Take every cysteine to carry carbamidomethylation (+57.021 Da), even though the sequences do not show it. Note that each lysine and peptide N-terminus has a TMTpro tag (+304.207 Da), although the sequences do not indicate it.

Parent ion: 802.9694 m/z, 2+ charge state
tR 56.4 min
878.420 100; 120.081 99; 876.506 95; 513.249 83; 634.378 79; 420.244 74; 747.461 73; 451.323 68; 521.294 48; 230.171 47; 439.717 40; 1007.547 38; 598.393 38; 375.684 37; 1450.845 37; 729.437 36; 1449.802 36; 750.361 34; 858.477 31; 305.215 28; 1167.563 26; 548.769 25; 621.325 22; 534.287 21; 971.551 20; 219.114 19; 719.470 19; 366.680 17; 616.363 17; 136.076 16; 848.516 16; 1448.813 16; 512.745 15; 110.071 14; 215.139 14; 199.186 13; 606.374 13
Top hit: DTLLEMFK - 0.99
Modified residues: only the fixed ones
Chemical formula: C61[13C]14H123N11[15N]4O20S
Bonds covered: 7 of 7
Protein match: Threonine--tRNA ligase 2, cytoplasmic (Tars3, Q8BLY2)
Residues: 291-298
Organism: Mus musculus
Precursor neutral mass: 1603.924 Da
Order not shown by the fragments: none
Assignments: imm. F = 120.081 | internal-TL = 215.139 | whole tag = 305.215 | b1 = 420.244 | y1 = 451.323 | b2 = 521.294 | y2 = 598.393 | b3-H2O = 616.363 | b3 = 634.378 | a4 = 719.470 | y3 = 729.437 | b4 = 747.461 | a5 = 848.516 | y4 = 858.477 | b5 = 876.506 | b6 = 1007.547

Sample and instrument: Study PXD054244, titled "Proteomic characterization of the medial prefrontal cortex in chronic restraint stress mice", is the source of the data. Sample: Mus musculus. Sample conditions: material: medial prefrontal cortex. Enzyme: trypsin. The instrument used was Orbitrap Fusion Lumos.